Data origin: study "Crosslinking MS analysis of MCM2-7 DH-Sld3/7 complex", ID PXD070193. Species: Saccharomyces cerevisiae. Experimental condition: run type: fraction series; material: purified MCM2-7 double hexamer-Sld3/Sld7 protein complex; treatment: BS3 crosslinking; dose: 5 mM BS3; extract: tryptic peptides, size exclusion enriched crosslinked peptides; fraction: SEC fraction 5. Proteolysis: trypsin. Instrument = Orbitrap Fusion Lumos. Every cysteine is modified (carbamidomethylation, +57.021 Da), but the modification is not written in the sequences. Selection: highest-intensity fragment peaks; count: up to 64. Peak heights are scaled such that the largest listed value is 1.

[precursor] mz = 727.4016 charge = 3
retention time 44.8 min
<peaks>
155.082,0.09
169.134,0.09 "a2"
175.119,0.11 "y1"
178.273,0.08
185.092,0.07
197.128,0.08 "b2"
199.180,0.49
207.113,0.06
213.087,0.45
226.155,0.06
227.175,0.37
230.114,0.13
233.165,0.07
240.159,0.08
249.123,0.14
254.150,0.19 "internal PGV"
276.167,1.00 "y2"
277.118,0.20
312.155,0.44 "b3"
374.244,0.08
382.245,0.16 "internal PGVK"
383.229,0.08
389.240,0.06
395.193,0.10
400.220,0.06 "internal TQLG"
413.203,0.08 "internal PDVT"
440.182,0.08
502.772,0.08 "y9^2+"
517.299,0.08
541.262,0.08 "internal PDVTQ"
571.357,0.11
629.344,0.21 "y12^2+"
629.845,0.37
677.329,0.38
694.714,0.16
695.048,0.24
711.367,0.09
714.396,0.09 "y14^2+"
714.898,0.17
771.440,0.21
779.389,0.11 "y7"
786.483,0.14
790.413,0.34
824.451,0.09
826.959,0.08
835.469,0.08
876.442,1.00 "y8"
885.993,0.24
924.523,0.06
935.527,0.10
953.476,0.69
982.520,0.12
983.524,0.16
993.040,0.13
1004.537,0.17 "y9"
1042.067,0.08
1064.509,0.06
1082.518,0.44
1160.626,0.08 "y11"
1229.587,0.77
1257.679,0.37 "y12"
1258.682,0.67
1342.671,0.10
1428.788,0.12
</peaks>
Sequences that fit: {"VPDVTQLGLPGVKPSSTLDTR": "high"}
Calculated monoisotopic mass: 2179.1848 Da
From protein: DNA replication licensing factor MCM6 (MCM6, P53091)
Taxon: Saccharomyces cerevisiae
Specificity: one end was not made by the enzyme
Stretches of unproven order: V1-P2, V4-L7, G8-L9, G11-V12, S15-D19